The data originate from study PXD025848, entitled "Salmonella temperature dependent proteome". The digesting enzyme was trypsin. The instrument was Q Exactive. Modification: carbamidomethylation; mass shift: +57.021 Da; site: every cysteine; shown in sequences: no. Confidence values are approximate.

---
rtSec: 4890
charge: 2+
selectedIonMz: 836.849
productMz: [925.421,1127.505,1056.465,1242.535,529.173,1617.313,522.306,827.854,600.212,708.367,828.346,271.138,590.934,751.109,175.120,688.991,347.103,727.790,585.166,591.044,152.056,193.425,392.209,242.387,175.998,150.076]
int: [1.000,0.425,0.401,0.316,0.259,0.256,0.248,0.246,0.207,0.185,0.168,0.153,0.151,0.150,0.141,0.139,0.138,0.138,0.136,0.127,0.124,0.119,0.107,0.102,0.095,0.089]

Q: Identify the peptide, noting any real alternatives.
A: QAACDAMGCADTFVR
Reliability: 99%

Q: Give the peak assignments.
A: 175.12 = y1; 271.14 = b3; 347.10 = int(ACD); 522.31 = y4; 529.17 = b5-NH3; 600.21 = b6-NH3; 708.37 = y6; 827.85 = precursor-H2O(2+); 828.35 = precursor-NH3(2+); 925.42 = y8; 1056.47 = y9; 1127.51 = y10; 1242.54 = y11

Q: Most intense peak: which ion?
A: m/z 925.421 = y8; the last 8 residues (GCADTFVR), charge 1+.

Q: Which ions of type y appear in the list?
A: y1, y4, y6, y8, y9, y10 and y11.

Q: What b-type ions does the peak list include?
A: b3.